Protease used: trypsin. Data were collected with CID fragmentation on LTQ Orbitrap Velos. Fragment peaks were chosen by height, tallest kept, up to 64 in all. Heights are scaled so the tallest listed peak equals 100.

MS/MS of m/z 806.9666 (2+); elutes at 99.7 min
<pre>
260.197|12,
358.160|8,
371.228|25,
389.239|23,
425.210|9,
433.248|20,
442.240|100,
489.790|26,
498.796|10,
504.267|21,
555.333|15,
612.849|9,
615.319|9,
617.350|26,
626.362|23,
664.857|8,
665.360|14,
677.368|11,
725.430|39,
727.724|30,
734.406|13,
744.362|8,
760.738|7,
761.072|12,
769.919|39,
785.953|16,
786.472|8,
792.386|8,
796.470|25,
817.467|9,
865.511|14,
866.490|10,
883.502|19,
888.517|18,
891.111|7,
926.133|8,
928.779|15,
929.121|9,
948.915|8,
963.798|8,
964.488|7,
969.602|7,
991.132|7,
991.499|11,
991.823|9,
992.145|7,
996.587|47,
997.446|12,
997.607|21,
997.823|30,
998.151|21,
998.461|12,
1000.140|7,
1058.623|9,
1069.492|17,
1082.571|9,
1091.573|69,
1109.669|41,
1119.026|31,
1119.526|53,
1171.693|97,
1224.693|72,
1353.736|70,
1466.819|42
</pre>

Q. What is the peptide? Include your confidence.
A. RGIDLAVASIIN[Deamidated]ELK - firm

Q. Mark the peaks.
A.
y2 260.197
y3 389.239
y4 504.267
y5 617.350
y7 817.467
y11 1171.693
b4 442.240
b6 626.362
b7 725.430
b8 796.470
b9 883.502
b10 996.587
b10(2+) 498.796
b11 1109.669
b12 1224.693
b12(2+) 612.849
b13 1353.736
b13(2+) 677.368
b14 1466.819
y3-18 371.228
b4-17 425.210
b9-18(2+) 433.248
b10-18(2+) 489.790
IN[Deamidated]E internal 358.160